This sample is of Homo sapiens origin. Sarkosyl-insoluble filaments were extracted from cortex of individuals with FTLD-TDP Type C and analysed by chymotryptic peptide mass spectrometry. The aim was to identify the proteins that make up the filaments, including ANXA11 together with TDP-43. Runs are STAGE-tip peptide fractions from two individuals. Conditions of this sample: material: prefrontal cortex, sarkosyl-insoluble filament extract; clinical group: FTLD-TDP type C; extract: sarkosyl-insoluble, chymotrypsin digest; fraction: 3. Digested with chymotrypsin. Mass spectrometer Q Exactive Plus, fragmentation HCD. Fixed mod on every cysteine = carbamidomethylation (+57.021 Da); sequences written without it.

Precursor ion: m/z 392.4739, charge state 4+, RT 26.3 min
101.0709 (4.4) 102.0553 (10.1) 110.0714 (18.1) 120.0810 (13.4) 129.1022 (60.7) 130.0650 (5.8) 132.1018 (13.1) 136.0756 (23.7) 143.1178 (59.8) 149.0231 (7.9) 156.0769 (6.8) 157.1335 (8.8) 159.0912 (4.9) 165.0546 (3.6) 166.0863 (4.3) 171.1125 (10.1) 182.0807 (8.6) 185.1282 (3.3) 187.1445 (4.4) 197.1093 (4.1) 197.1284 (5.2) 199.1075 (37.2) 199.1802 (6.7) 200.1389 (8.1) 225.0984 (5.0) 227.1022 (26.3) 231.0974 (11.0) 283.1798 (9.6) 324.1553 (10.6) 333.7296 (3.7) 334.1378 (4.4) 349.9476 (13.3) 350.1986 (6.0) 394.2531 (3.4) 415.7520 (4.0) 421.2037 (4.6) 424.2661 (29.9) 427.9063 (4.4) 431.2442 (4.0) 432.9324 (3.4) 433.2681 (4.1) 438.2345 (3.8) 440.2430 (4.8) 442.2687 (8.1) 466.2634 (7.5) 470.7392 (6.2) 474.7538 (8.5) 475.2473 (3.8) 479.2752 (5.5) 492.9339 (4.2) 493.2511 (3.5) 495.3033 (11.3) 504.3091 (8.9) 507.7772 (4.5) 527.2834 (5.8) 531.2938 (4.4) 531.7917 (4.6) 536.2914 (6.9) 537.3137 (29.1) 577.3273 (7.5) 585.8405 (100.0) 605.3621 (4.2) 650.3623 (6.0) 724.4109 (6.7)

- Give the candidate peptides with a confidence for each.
  GIPEPPEPKRRKY (99%)

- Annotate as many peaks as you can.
  102.0553 immonium E, 136.0756 immonium Y, 143.1178 a2, 171.1125 b2, 182.0807 y1, 199.1075 internal-PE-CO, 227.1022 internal-PE, 283.1798 y6+++, 324.1553 internal-PEP, 349.9476 y11++++, 350.1986 y11++++ isotope, 415.7520 y6-NH3++, 424.2661 y6++, 466.2634 y11+++, 537.3137 y8++, 577.3273 y9-NH3++, 585.8405 y9++, 650.3623 y10++